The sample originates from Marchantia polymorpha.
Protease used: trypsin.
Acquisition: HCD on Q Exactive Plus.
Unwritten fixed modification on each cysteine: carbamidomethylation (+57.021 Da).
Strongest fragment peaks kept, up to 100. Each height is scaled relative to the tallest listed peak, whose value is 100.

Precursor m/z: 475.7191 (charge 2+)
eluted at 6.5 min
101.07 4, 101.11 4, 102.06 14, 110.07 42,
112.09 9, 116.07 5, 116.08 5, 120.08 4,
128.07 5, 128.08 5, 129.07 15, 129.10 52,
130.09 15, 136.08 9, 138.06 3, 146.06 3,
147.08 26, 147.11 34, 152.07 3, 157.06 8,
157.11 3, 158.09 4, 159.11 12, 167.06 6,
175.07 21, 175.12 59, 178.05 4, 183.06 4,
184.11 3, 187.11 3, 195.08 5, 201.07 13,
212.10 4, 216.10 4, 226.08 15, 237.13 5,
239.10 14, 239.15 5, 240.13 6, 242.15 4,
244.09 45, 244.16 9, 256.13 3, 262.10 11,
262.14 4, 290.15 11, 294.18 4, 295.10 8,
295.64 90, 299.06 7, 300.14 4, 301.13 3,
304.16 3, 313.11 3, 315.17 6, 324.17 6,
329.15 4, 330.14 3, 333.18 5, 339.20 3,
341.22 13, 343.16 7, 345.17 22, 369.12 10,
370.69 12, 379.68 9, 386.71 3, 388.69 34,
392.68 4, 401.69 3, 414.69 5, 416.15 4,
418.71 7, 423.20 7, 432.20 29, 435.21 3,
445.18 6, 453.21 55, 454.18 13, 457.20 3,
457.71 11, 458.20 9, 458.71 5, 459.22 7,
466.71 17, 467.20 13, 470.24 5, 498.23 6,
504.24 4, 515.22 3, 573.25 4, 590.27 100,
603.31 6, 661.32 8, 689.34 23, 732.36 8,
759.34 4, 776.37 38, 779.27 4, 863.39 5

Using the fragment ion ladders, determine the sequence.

The neutral mass calculated from the precursor m/z 475.7191 and charge 2+ is 949.424 Da.

In the y series, reading runs from the C-terminus and begins at water plus a proton (19.018):
y1 175.12: +156.10 = R
y2 290.15: +115.03 = D
y3 453.21: +163.06 = Y
y4 590.27: +137.06 = H
y5 689.34: +99.07 = V
y6 776.37: +87.03 = S
y7 863.39: +87.02 = S
Subtracting the last y ion from MH+: 87.04 = S

Reading from the N-terminal end, the b series starts at a proton (1.007):
b2 175.07: +174.06 = tentatively S + S
b3 262.10: +87.03 = S
b5 498.23: +236.13 = possibly H + V (order not shown)
From the end of the b ladder to the whole peptide (MH+, less water): 434.19 = an unread stretch

This spectrum was matched to SSSVHYDR, which has a computed mass of 949.425 Da.

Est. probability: 99%
Ion assignments: y4 590.27; y4^2 295.64; y1 175.12; y3 453.21; b3-H2O 244.09; imm(H) 110.07; y6 776.37; y6^2 388.69; y7^2 432.20; a2 147.08; y5 689.34; y5^2 345.17; b2 175.07; parent-H2O^2 466.71; internal SV-CO 159.11; b3 262.10; y2 290.15; imm(R-NH3) 112.09; imm(Y) 136.08; y6-H2O^2 379.68; b2-H2O 157.06; b4-H2O 343.16; y7-H2O^2 423.20; b5 498.23; internal SVH 324.17; internal VH 237.13; a5 470.24; y7 863.39; y1-NH3 158.09; y6-NH3 759.34; internal HYD 416.15; internal SV 187.11; internal VHYD 515.22; y1-H2O 157.11